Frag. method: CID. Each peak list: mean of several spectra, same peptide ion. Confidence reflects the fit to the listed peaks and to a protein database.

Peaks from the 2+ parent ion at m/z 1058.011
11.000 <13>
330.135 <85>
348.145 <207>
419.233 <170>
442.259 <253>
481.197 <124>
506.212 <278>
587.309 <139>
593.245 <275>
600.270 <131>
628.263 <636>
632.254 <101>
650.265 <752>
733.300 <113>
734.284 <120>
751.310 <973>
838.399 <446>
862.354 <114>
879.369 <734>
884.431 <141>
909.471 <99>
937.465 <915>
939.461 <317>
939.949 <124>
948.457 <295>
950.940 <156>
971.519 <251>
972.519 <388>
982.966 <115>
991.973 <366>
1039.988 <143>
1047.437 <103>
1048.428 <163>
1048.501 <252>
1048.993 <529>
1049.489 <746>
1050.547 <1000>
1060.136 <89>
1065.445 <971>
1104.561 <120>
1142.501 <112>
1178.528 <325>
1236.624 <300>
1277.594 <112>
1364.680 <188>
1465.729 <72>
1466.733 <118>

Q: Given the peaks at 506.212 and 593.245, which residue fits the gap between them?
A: Difference 87.033, in line with serine (S) (residue mass 87.032).

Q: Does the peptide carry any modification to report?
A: Modifications to report: none.

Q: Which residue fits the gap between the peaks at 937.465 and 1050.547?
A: Peak-to-peak difference 113.082; matches leucine or isoleucine (L/I), residue mass 113.084.

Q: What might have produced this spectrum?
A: {"LDDHFPLVIWQTGSGTQSN": 0.99}

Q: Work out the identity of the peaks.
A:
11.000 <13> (unknown)
330.135 <85> (y3-H2O)
348.145 <207> (y3)
419.233 <170> (unknown)
442.259 <253> (unknown)
481.197 <124> (b4)
506.212 <278> (y5)
587.309 <139> (unknown)
593.245 <275> (y6)
600.270 <131> (a5)
628.263 <636> (b5)
632.254 <101> (y7-H2O)
650.265 <752> (y7)
733.300 <113> (y8-H2O)
734.284 <120> (y8-NH3)
751.310 <973> (y8)
838.399 <446> (b7)
862.354 <114> (unknown)
879.369 <734> (y9)
884.431 <141> (b16^2)
909.471 <99> (a8)
937.465 <915> (b8)
939.461 <317> (unknown)
939.949 <124> (b17-NH3^2)
948.457 <295> (b17^2)
950.940 <156> (unknown)
971.519 <251> (unknown)
972.519 <388> (unknown)
982.966 <115> (b18-H2O^2)
991.973 <366> (b18^2)
1039.988 <143> (unknown)
1047.437 <103> (y10-H2O)
1048.428 <163> (y10-NH3)
1048.501 <252> (unknown)
1048.993 <529> (prec-H2O^2)
1049.489 <746> (prec-NH3^2)
1050.547 <1000> (b9)
1060.136 <89> (unknown)
1065.445 <971> (y10)
1104.561 <120> (unknown)
1142.501 <112> (unknown)
1178.528 <325> (y11)
1236.624 <300> (b10)
1277.594 <112> (y12)
1364.680 <188> (b11)
1465.729 <72> (b12)
1466.733 <118> (b12 13C)

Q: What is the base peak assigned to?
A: The signal at m/z 1050.547 corresponds to b9, namely the first 9 residues (LDDHFPLVI), charge 1+.

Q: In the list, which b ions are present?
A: b4, b5, b7, b8, b9, b10, b11, b12, b16, b17 and b18.

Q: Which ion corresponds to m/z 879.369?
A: m/z 879.369: y9, the last 9 residues (QTGSGTQSN), charge 1+.

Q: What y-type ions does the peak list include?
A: y3, y5, y6, y7, y8, y9, y10, y11 and y12.